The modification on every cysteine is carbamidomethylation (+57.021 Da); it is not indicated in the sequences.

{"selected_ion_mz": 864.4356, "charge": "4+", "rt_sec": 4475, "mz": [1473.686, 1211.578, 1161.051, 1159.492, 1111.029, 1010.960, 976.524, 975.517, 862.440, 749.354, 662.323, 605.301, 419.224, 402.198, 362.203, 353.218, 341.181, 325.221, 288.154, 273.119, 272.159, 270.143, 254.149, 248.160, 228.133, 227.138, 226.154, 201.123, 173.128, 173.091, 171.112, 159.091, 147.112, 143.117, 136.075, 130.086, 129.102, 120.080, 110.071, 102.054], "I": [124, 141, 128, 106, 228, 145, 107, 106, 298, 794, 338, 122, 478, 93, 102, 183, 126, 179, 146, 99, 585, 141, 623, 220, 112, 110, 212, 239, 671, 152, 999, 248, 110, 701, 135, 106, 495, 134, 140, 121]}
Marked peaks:
| m/z | ion |
|---|---|
| 147.112 | y1 |
| 248.160 | y2 |
| 362.203 | y3 |
| 419.224 | y4 |
| 605.301 | y5 |
| 662.323 | y6 |
| 749.354 | y7 |
| 862.440 | y8 |
| 975.517 | y9 |
| 129.102 | y1-H2O |
| 130.086 | y1-NH3 |
| 173.091 | y3-NH3²⁺ |
| 402.198 | y4-NH3 |
| 254.149 | int. ASL-H2O |
| 270.143 | int. SIS-H2O |
| 272.159 | int. ASL |
| 273.119 | int. GNT |
| 288.154 | int. SIS |
| 159.091 | imm W |
| 976.524 | y9 isotope |
Candidate: SAASLNSRVASISLPTSCASAGTQCLISGWGNTK with an M+2 precursor (prob. 85%); none of these (prob. 15%)
Mods: only the fixed ones; Calculated monoisotopic mass: 3451.6824 Da; Explained intensity: 52%; Bond coverage: 9 of 33

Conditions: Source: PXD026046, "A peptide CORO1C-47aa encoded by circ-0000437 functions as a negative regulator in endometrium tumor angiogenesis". Sample organism: Homo sapiens. Recorded for this sample: strain: HEC-1-B; material: cells; treatment: anti-HA immunoprecipitation. The sample was digested using trypsin. Run on LTQ Orbitrap Elite, fragmented with HCD.